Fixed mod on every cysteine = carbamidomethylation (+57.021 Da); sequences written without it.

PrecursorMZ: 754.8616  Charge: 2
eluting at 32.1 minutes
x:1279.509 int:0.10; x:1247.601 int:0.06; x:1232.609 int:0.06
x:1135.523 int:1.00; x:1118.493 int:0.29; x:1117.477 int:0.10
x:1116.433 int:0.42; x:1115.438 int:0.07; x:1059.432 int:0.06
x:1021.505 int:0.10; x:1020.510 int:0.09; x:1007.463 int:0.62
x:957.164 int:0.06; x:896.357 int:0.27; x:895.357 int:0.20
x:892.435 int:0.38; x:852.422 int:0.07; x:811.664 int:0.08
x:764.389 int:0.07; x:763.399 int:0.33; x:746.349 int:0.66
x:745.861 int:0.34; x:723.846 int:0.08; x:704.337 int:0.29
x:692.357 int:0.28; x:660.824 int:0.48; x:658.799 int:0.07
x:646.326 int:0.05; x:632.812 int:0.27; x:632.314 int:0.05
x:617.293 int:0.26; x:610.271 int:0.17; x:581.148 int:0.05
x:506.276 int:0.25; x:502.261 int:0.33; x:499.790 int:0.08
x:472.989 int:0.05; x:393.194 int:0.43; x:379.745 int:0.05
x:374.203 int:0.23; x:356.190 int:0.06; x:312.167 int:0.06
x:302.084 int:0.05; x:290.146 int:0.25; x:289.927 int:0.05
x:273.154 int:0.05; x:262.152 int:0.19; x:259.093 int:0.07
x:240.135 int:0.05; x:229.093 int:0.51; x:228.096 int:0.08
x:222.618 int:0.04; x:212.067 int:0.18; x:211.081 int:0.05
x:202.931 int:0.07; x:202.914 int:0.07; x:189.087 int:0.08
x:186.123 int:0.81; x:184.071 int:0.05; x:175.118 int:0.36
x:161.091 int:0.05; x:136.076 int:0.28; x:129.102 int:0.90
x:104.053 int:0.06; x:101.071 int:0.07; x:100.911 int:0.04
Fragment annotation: {"y1": 175.118, "y2": 262.152, "y3": 393.194, "y4": 506.276, "y5": 692.357, "y6": 763.399, "y7": 892.435, "y8": 1007.463, "y9": 1135.523, "y10^2+": 632.314, "y11^2+": 660.824, "y12^2+": 704.337, "b2": 189.087, "b4": 374.203, "b5": 502.261, "b6": 617.293, "y9-17": 1118.493, "b3-18": 228.096, "b4-18": 356.190, "b12-18^2+": 658.799, "a2": 161.091, "parent-18^2+": 745.861, "parent-17^2+": 746.349, "int(GK)": 186.123, "int(SGK)": 273.154, "Imm-Q": 101.071, "Imm-M": 104.053}
Call: TSGKQDEAWIMSR (0.99)
Calculated mass: 1507.7089 Da | Precursor error: -0.2 ppm | Explained intensity: 60% | Bonds covered: 12 of 12 | From protein: Trinucleotide repeat-containing gene 6C protein (TNRC6C, Q9HCJ0) | Location: 1137-1149 | Order not fixed by the main ion series: none

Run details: The sample was prepared from Homo sapiens. Recorded for this sample: strain: HEK293T; medium: DMEM with 10% fetal calf serum and 2 mM glutamine; method: Q Exactive, HCD, label-free. The peptides result from digestion with trypsin. How were the ions fragmented? By HCD.